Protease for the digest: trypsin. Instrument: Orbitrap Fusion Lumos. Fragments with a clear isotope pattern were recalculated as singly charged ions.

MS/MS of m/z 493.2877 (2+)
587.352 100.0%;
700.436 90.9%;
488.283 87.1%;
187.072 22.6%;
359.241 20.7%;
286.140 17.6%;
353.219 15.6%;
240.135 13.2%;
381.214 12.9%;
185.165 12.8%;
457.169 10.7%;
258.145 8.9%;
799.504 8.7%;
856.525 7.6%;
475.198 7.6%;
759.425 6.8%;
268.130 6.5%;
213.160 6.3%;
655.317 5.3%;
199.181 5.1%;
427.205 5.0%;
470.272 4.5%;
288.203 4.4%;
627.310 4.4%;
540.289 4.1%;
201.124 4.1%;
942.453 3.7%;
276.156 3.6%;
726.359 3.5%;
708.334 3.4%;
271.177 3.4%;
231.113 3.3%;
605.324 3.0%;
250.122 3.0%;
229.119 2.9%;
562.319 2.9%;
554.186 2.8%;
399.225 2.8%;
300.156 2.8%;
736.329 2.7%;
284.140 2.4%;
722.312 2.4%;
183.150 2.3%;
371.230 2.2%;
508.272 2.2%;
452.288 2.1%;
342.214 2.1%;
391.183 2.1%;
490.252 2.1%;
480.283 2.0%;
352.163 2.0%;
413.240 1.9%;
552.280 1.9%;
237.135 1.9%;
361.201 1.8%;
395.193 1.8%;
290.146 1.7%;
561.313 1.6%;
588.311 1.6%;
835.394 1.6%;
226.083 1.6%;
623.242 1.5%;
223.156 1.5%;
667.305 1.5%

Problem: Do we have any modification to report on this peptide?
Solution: None to report.

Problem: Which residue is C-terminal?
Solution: It is arginine (R).

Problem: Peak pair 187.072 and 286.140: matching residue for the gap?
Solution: Difference 99.068, in line with valine (V) (residue mass 99.068).

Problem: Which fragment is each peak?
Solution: y(2)+ +LR 288.20, y(3)+ +A 359.24, y(4)+ +E 488.28, y(5)+ +V 587.35, y(6)+ +L 700.44, y(7)+ +V 799.50, y(8)+ +G 856.53, b(2)+ +EG 187.07, b(3)+ +V 286.14, b(4)+ +L 399.23, y(2)-NH3+ 271.18, y(3)-NH3+ 342.21, y(4)-H2O+ 470.27, b(3)-H2O+ 268.13, b(4)-H2O+ 381.21, b(5)-H2O+ 480.28, a(3)+ 258.15, a(4)+ 371.23, internal-VL-CO 185.17, internal-VE-CO 201.12, internal-VL 213.16, internal-VE 229.12, internal-VEA 300.16, internal-LVEA 413.24

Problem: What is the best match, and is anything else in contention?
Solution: EGVLVEALR, 99%

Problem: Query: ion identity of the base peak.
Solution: That's y(5)+ at m/z 587.352, in other words the last 5 residues (VEALR), charge 1+.